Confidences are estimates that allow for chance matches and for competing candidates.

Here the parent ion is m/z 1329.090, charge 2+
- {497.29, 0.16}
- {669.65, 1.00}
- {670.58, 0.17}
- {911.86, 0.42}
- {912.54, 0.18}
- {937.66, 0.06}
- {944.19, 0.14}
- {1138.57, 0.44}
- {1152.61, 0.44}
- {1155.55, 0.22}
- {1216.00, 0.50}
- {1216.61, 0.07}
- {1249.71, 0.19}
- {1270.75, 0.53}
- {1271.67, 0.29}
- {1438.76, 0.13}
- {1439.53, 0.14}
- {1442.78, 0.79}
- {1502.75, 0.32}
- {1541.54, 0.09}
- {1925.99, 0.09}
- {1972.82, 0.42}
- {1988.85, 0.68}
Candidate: (itraq8)-SSRFEEDDGDVAM(ox)NDPQDGPR
Conf.: fairly high, 90%
Matched intensity: 74%
Backbone bonds with an ion: 7 of 20
Explained peaks:
m/z 669.65: y6+
m/z 670.58: y6+ isotope
m/z 911.86: b5+
m/z 937.66: b14++
m/z 1138.57: b7-NH3+
m/z 1155.55: b7+
m/z 1216.00: y11+
m/z 1270.75: b8+
m/z 1271.67: b8+ isotope
m/z 1442.78: b10+
m/z 1502.75: y14+
m/z 1541.54: b11+
m/z 1988.85: b15+

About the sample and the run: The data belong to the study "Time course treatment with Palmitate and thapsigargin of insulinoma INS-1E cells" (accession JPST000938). Sample from Rattus rattus. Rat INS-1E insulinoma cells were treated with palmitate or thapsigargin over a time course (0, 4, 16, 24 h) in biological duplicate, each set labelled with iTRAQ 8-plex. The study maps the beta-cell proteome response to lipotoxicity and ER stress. Sample details: material: INS-1E insulinoma cells; strain: INS-1E. The digestion used trypsin. Fragmentation by CID; spectra measured on LTQ Orbitrap Velos. MS2 resolution: low (0.5 m/z tolerance).